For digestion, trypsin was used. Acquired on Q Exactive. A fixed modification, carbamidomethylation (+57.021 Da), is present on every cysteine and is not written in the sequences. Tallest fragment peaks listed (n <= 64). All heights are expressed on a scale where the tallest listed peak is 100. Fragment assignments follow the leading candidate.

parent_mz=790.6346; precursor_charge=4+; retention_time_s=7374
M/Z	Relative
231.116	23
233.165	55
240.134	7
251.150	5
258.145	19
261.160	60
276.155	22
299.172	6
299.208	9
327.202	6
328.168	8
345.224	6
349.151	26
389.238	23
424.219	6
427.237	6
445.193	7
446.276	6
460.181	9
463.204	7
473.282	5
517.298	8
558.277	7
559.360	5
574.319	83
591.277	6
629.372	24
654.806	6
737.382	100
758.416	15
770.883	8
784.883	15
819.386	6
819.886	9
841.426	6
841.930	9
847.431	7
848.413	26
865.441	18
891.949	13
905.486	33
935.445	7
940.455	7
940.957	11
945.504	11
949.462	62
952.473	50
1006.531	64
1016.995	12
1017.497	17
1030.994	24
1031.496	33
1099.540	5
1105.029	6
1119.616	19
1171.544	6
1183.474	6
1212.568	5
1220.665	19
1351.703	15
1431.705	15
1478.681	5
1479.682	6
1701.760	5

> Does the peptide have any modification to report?
None.

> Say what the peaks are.
276.155 [y2 +EK], 389.238 [y3 +I], 517.298 [y4 +Q], 574.319 [y5 +G], 737.382 [y6 +Y], 865.441 [y7 +Q], 952.473 [y8 +S], 1099.540 [y9 +F], 1478.681 [y12 +TDY], 261.160 [b2 +IF], 945.504 [b9], 1431.705 [b13], 784.883 [b14^2 +H], 841.426 [b15^2 +L], 891.949 [b16^2 +T], 949.462 [b17^2 +D], 1030.994 [b18^2 +Y], 258.145 [y2-H2O], 847.431 [y7-H2O], 848.413 [y7-NH3], 424.219 [y7-H2O^2], 935.445 [y8-NH3], 940.455 [b17-H2O^2], 940.957 [b17-NH3^2], 233.165 [a2], 251.150 [internal HL], 299.172 [internal GQI], 299.208 [internal GLK], 327.202 [internal VGGL], 349.151 [internal QYG], 841.930 [b15^2+i], 1031.496 [b18^2+i], 1479.682 [y12+i]

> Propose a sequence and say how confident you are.
IFVGGLKDDIEEDHLTDYFSQYGQIEK, high

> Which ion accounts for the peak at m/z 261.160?
Identity of m/z 261.160: b2 - the first 2 residues (IF), charge 1+.

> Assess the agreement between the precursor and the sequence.
That is an error of +0.3 ppm, since the calculated m/z is 790.6344.

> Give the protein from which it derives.
RRM domain-containing protein (A0A8C4DCM2), residues 153 to 179.

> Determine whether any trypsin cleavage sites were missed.
The number of missed sites is 1: after K7.